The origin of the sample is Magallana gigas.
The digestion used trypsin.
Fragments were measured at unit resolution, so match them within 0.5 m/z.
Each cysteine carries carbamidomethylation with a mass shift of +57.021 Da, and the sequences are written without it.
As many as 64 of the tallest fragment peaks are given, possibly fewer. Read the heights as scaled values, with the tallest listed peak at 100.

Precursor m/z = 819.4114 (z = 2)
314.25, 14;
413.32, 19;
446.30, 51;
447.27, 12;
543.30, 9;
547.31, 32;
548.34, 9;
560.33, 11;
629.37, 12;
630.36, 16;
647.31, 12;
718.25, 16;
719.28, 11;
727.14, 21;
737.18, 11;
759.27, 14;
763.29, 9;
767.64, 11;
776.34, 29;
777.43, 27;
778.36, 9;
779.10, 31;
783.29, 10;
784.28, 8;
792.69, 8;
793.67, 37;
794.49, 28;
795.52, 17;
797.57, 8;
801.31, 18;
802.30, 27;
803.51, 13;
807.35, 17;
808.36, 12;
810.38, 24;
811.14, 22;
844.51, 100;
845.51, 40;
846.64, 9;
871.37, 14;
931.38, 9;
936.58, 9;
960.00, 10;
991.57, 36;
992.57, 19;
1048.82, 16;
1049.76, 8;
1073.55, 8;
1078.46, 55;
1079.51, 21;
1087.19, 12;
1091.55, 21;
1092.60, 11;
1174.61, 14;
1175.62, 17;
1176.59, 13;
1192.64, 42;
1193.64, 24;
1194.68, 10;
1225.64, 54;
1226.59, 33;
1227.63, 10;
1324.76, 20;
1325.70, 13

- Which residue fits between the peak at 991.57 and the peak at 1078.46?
  The separation is 86.89, consistent with serine (S) at residue mass 87.03.

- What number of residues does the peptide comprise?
  15 residues.

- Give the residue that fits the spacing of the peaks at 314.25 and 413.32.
  A gap of 99.07 fits valine (V), residue mass 99.07.

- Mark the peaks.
  b3 = 314.25, b4 = 413.32, y4 = 446.30, y4 isotope = 447.27, b5-NH3 = 543.30, y5 = 547.31, y5 isotope = 548.34, b5 = 560.33, b6-H2O = 629.37, b6-NH3 = 630.36, b6 = 647.31, y13++ = 727.14, b7-H2O = 776.34, precursor-H2O++ = 810.38, y8 = 844.51, y8 isotope = 845.51, y9 = 991.57, y9 isotope = 992.57, b10-H2O = 1073.55, y10 = 1078.46, y10 isotope = 1079.51, b10 = 1091.55, b10 isotope = 1092.60, b11-H2O = 1174.61, b11-NH3 = 1175.62, b11-NH3 isotope = 1176.59, b11 = 1192.64, b11 isotope = 1193.64, y11 = 1225.64, y11 isotope = 1226.59, y12 = 1324.76, y12 isotope = 1325.70

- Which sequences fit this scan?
  * NAQVFSFPSLTPDSK (confidence 0.99)